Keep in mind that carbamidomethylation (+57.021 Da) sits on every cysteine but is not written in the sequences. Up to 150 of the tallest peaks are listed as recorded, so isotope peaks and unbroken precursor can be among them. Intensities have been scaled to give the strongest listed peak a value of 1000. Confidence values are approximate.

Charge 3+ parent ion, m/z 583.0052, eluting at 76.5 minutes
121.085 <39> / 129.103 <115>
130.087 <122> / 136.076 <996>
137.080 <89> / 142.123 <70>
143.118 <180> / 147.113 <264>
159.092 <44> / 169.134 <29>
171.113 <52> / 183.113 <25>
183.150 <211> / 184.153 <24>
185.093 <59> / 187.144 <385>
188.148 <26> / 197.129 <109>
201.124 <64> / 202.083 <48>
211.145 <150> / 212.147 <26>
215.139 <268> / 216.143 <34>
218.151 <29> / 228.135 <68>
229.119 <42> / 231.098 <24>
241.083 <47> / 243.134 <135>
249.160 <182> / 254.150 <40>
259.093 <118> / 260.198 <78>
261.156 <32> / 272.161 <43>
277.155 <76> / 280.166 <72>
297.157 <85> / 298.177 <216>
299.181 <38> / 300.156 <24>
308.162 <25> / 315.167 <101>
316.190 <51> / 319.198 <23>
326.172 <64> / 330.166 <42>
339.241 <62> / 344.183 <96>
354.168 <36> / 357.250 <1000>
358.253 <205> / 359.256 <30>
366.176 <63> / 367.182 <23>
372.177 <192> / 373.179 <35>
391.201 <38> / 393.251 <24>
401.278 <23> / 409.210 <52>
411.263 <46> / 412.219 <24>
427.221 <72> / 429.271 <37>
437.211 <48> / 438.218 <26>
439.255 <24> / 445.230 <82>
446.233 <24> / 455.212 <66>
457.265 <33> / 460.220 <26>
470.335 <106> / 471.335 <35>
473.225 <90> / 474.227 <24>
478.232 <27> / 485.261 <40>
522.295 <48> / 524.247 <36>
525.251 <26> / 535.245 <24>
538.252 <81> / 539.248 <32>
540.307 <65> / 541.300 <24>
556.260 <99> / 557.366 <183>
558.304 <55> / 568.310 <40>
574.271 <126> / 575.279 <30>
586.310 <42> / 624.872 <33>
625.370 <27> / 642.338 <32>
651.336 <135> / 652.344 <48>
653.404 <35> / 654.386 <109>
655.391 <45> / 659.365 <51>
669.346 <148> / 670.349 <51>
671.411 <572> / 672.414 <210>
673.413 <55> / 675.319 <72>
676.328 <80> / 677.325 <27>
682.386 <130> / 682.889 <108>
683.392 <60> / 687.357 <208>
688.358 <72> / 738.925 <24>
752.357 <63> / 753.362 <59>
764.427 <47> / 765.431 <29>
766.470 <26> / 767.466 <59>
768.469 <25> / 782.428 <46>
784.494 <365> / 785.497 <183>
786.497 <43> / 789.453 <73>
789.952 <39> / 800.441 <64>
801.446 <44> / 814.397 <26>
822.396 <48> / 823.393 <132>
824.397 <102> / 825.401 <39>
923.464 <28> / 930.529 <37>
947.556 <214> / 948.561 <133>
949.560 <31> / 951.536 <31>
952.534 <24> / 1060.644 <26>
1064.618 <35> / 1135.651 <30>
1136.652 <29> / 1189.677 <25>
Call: ITTLEEIYLNSLPIK [high, 99%]
Mods: none | Molecular formula: C81H135N17O25 | Calculated monoisotopic mass: 1745.9815 Da | Mass error: +7.0 ppm | Explained intensity: 73% | Cleavages seen: 13 of 14 | Precursor neutral mass: 1745.994 Da | Stretches of unproven order: I1-T2
Annotated peaks:
129.103 → y(1)-H2O
130.087 → y(1)-NH3
136.076 → imm(Y)
137.080 → imm(Y) M+1
147.113 → y(1)
183.113 → int SL-H2O
183.150 → int LP-CO
184.153 → int LP-CO M+1
187.144 → a(2)
188.148 → a(2) M+1
197.129 → b(2)-H2O
201.124 → int SL
202.083 → int NS
211.145 → int LP
212.147 → int LP M+1
215.139 → b(2)
216.143 → b(2) M+1
228.135 → int LN
231.098 → int EE-CO
241.083 → int EE-H2O
243.134 → int LE
249.160 → int IY-CO
259.093 → int EE
260.198 → y(2)
277.155 → int IY
297.157 → int LNS-H2O
298.177 → b(3)-H2O
299.181 → b(3)-H2O M+1
315.167 → int LNS
316.190 → b(3)
326.172 → int TLE-H2O
339.241 → y(3)-H2O
344.183 → int TLE
354.168 → int LEE-H2O
357.250 → y(3)
358.253 → y(3) M+1
359.256 → y(3) M+2
372.177 → int LEE
373.179 → int LEE M+1
391.201 → int YLN
401.278 → a(4)
411.263 → b(4)-H2O
412.219 → int NSLP
429.271 → b(4)
445.230 → int TTLE
446.233 → int TTLE M+1
470.335 → y(4)
471.335 → y(4) M+1
473.225 → int TLEE
474.227 → int TLEE M+1
478.232 → int YLNS
485.261 → int LEEI
535.245 → int EEIY
540.307 → b(5)-H2O
557.366 → y(5)
653.404 → y(6)-H2O
654.386 → y(6)-NH3
655.391 → y(6)-NH3 M+1
659.365 → a(6)
669.346 → b(6)-H2O
670.349 → b(6)-H2O M+1
671.411 → y(6)
672.414 → y(6) M+1
673.413 → y(6) M+2
687.357 → b(6)
688.358 → b(6) M+1
767.466 → y(7)-NH3
768.469 → y(7)-NH3 M+1
782.428 → b(7)-H2O
784.494 → y(7)
785.497 → y(7) M+1
786.497 → y(7) M+2
800.441 → b(7)
801.446 → b(7) M+1
930.529 → y(8)-NH3
947.556 → y(8)
948.561 → y(8) M+1
949.560 → y(8) M+2
1060.644 → y(9)
1189.677 → y(10)
Another precursor seems to contribute: DLHASLDAVFGGNWNK (3+, m/z 581.96): b(2) 229.119, y(2) 261.156, b(3) 366.176, b(5) 524.247, y(6) 675.319, b(7) 752.357, y(7) 822.396, b(8) 823.393

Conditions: The peptides come from proteins digested with trypsin. Fragmentation = HCD.